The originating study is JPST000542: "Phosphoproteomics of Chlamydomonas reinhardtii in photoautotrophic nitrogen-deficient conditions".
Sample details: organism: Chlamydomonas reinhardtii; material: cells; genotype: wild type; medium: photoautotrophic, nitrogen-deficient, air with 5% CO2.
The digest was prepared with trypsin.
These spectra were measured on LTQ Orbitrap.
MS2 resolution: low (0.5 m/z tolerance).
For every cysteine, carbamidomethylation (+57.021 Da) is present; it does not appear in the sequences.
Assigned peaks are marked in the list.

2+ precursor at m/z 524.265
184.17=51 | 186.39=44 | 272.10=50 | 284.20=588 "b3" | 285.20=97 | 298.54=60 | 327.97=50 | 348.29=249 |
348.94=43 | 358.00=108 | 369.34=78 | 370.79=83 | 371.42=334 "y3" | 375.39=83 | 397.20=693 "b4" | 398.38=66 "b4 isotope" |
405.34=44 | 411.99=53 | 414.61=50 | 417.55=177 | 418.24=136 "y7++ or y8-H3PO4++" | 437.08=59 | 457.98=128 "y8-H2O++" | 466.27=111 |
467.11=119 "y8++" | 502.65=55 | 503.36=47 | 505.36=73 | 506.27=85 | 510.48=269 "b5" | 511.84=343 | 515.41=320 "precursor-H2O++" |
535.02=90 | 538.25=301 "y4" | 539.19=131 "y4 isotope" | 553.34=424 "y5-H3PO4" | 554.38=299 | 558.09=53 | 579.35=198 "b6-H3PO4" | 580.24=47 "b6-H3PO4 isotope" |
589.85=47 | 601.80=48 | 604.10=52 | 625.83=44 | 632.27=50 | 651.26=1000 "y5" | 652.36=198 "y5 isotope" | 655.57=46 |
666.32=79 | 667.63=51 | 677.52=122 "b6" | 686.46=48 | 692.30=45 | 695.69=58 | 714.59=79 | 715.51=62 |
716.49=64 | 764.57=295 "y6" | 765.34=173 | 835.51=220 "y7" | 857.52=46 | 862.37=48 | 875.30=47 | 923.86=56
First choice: DPALLS[Phospho]PVR
Estimated confidence: confident, 99%
Molecular formula: C43H75N12O16P
Monoisotopic mass: 1046.5162 Da
Matched intensity: 60%
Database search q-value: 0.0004
Precursor neutral mass: 1046.515 Da
Order not shown by the fragments: P7-R9